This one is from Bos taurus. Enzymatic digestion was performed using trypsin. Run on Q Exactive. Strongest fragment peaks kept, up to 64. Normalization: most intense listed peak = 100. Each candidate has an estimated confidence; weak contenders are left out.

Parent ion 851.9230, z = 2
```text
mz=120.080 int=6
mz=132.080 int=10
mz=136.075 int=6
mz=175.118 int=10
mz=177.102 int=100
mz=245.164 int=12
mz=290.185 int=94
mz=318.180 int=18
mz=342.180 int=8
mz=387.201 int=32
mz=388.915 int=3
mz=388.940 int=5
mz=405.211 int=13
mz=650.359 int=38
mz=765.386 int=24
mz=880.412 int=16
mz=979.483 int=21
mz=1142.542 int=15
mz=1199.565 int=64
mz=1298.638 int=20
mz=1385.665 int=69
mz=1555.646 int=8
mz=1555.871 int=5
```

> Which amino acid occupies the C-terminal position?
Arginine [R].

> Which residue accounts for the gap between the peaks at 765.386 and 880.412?
Spacing 115.026 -> aspartate (D), residue mass 115.027.

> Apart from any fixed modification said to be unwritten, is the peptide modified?
No, none.

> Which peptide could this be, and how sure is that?
YLQVGYVDDTQFVR (confidence 0.99)

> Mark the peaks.
120.080	immonium F
136.075	immonium Y
175.118	y1
387.201	b3-H2O
405.211	b3
650.359	y5
765.386	y6
880.412	y7
979.483	y8
1142.542	y9
1199.565	y10
1298.638	y11

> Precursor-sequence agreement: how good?
Since the calculated m/z is 851.9254, the error works out to -2.8 ppm.

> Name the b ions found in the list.
b3.

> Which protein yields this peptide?
MHC class I antigen (A0A7S6NKN0), residues 43 to 56.